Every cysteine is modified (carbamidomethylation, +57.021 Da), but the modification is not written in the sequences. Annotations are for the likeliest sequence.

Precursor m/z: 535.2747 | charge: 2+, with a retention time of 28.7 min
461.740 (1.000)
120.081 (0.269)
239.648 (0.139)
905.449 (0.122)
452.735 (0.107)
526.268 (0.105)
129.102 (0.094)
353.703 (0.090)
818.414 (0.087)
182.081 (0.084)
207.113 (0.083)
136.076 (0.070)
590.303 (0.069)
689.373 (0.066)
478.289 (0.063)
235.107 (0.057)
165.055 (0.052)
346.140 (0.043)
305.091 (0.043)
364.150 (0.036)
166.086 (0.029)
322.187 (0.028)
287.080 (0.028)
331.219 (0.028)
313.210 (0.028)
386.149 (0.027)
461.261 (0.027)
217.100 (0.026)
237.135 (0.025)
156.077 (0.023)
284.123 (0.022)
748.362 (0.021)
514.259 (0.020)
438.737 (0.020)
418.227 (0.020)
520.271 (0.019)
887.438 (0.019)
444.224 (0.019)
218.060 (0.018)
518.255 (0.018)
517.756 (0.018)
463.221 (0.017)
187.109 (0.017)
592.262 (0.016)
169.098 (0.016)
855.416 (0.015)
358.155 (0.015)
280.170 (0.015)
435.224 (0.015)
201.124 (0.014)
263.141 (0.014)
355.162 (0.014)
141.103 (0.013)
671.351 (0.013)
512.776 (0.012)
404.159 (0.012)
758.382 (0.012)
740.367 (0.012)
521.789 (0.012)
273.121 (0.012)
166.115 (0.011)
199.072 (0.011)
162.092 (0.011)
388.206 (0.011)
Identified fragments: 166.086 y1, 322.187 y2, 478.289 y3, 353.703 y5++, 418.227 y6++, 461.740 y7++, 235.107 b2, 364.150 b3, 463.221 b4, 592.262 b5, 748.362 b6, 452.735 b7++, 461.261 y3-NH3, 590.303 y4-NH3, 689.373 y5-NH3, 818.414 y6-NH3, 905.449 y7-NH3, 217.100 b2-H2O, 346.140 b3-H2O, 887.438 b7-NH3, 444.224 b7-NH3++, 207.113 a2, 435.224 a4, 526.268 p-H2O++, 313.210 int(RR), 514.259 int(EVER), 120.081 Imm-F
Possible sequences: {"FSEVERRF": "99%"}
Modified residues: none
Formula: C48H72N14O14
Share of listed intensity explained: 72%
Bond coverage: 7 of 7
Order not shown by the fragments: none

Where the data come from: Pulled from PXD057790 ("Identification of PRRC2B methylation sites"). The sample material stems from Homo sapiens. The sample: strain: HEK 293T; extract: chymotrypsin digest. Digestion was done with chymotrypsin. Spectra from Q Exactive, fragmentation method HCD.